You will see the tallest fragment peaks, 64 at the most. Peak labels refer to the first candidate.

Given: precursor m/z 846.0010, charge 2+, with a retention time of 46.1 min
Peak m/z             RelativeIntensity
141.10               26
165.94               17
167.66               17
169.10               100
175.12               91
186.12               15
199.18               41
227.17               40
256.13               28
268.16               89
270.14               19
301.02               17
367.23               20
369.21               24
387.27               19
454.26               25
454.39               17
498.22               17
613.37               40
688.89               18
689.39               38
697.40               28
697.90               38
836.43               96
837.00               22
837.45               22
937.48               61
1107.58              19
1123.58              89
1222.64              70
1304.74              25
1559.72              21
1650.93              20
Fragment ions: 175.12 y1, 199.18 a2, 227.17 b2, 270.14 int PAT, 369.21 int PATV, 387.27 y3, 613.37 y5, 688.89 y12-NH3²⁺, 697.40 y12²⁺, 697.90 y12²⁺+i, 837.00 precursor-H2O²⁺, 1304.74 b12
Putative IDs: {"LLAPATVQQRPELVR": "high"}
PTMs: none; Precursor mass error: -0.9 ppm; Neutral mass: 1689.987 Da

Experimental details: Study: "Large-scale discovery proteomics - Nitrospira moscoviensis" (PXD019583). The sample was taken from Nitrospira moscoviensis. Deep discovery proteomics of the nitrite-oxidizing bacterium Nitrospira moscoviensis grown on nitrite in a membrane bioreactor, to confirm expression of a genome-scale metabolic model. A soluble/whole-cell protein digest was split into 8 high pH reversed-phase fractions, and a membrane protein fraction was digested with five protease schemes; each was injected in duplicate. Digestion enzyme: trypsin. Tandem mass spectra were obtained on Q Exactive.